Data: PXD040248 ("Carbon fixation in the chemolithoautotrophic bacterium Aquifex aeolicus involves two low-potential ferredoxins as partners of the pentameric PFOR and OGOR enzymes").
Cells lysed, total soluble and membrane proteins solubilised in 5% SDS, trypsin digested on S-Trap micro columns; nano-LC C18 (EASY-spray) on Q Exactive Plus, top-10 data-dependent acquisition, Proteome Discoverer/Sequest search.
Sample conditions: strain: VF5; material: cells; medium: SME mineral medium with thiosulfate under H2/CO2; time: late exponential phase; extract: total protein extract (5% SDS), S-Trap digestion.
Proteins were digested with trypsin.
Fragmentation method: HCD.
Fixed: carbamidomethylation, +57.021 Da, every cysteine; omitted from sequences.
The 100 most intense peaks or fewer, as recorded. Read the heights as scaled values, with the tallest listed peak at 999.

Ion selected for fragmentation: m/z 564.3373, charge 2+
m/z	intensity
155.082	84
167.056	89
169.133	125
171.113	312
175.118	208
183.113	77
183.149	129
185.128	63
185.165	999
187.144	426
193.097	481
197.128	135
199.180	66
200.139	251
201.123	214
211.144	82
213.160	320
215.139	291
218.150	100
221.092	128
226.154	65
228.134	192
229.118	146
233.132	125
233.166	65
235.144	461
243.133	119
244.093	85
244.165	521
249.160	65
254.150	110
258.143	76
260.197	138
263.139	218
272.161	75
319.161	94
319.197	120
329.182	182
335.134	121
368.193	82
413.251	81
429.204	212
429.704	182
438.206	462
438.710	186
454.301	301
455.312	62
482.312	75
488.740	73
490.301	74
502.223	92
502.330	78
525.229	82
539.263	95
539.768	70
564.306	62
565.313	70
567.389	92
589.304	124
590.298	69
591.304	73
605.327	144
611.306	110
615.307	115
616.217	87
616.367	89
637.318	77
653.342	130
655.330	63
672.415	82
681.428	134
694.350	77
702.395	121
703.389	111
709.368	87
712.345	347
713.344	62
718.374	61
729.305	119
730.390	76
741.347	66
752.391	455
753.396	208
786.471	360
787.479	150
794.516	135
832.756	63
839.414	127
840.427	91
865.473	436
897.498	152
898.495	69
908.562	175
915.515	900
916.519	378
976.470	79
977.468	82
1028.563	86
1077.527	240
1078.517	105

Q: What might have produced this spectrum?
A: VIEGINELLK
Estimated probability: 99%

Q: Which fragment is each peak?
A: 185.165 -> a2 | 915.515 -> y8 | 916.519 -> y8 iso1 | 786.471 -> y7 | 213.160 -> b2 | 897.498 -> y8-H2O | 787.479 -> y7 iso1 | 260.197 -> y2 | 616.367 -> y5 | 898.495 -> y8-H2O iso1
Apparently also in the isolation window: GITINITHVEYETAK (3+), giving 171.113 -> b2 | 218.150 -> y2 | 272.161 -> b3 | 319.197 -> y3 | 611.306 -> y5 | 839.414 -> y7 | 976.470 -> y8 | 1077.527 -> y9